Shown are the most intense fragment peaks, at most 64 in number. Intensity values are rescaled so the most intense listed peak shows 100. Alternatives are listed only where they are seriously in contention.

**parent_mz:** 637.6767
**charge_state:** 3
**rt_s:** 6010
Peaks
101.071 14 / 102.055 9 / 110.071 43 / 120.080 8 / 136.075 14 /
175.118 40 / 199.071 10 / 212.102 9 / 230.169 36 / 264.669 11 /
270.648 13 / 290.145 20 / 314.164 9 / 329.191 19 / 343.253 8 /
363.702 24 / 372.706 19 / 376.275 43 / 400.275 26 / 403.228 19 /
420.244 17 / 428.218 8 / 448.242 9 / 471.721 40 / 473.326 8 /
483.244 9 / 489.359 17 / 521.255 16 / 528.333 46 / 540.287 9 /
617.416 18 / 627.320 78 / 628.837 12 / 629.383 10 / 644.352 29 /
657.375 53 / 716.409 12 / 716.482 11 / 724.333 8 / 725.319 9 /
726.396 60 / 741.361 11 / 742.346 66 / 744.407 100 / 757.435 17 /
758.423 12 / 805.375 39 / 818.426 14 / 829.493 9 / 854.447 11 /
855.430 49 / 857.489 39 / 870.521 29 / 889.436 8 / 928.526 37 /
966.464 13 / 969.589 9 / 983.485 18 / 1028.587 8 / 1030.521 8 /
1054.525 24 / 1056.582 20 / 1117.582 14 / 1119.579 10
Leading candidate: (+229.16)-GLQESLAQLN(+0.98)SHLDR 90%
Mods: a TMT 6/10/11-plex tag on the N-terminus and deamidation on N10
Molecular formula: C78[13C]4H136N23[15N]O28
Calculated monoisotopic mass: 1910.0060 Da
Precursor mass error: +1.2 ppm
Matched intensity: 64%
Bonds covered: 13 of 14
Protein match: Apolipoprotein A-IV (APOA4, M3W955)
Residues whose order the peaks leave open: G1-L2
Peak annotations:
175.118 y1
290.145 y2
403.228 y3
540.287 y4
270.648 y4²⁺
627.320 y5
314.164 y5²⁺
742.346 y6
855.430 y7
428.218 y7²⁺
983.485 y8
1054.525 y9
400.275 b2
528.333 b3
657.375 b4
744.407 b5
857.489 b6
928.526 b7
1056.582 b8
724.333 y6-H2O
725.319 y6-NH3
966.464 y8-NH3
483.244 y8-H2O²⁺
726.396 b5-H2O
629.383 a4
716.409 a5
829.493 a6
1028.587 a8
101.071 Q immonium
102.055 E immonium
110.071 H immonium
230.169 intact tag

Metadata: Species of origin: Felis catus. Experimental condition: material: kidney cortex. Cleavage enzyme: trypsin. The instrument was Orbitrap Fusion Lumos.